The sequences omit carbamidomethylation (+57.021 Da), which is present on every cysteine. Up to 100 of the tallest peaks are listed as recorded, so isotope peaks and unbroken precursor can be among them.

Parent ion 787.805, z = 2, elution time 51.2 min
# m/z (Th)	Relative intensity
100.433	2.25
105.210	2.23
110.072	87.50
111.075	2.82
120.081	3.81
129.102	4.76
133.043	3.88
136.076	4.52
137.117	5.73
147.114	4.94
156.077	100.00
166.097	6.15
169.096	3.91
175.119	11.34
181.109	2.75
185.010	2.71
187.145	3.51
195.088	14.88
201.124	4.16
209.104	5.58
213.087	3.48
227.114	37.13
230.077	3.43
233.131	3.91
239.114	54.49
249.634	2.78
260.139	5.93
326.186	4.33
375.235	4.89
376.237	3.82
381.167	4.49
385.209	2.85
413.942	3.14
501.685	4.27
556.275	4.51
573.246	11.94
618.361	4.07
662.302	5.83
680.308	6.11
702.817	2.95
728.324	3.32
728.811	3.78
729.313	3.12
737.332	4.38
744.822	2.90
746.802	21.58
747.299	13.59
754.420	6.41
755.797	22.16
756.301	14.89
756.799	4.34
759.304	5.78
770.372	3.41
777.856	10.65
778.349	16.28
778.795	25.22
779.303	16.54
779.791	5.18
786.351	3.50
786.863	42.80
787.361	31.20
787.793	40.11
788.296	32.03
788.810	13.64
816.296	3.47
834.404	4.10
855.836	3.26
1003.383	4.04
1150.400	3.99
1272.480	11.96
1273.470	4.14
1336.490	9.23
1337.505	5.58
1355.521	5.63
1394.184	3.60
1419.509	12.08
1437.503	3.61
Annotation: y1 +H 156.077, y2 +A 227.114, y3 +V 326.186, y5 +SC 573.246, y7 +AD 759.304, y9 +ED 1003.383, y10 +M[Oxidation] 1150.400, y11 +W 1336.490, b2 +HT 239.114, b6 816.296, b8^2 +AD 501.685, b12 1419.509, y2-18 209.104, precursor-18^2 778.795, Imm-H 110.072, Imm-C(cam) 133.043, Imm-H isotope 111.075, precursor-18^2 isotope 779.303
Proposed peptide: HTWM[Oxidation]EDADSCVAH (very high, 99%)
PTMs: oxidation on M4
Elemental formula: C64H91N19O24S2
Explained intensity: 45%
From protein: Pre-mRNA-processing factor 6 (PRPF6, O94906)
Position in protein: 541-553
Precursor neutral mass: 1573.595 Da
Stretches of unproven order: H1-T2, E5-D6, A7-D8, S9-C10

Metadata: Taxon: Homo sapiens. Sample conditions: material: formalin-fixed paraffin-embedded tumor tissue; clinical group: diffuse large B-cell lymphoma; mixed: patient tumor and super-SILAC cell line standard; extract: tryptic peptides, strong anion exchange fractionation. Fragmentation type: HCD.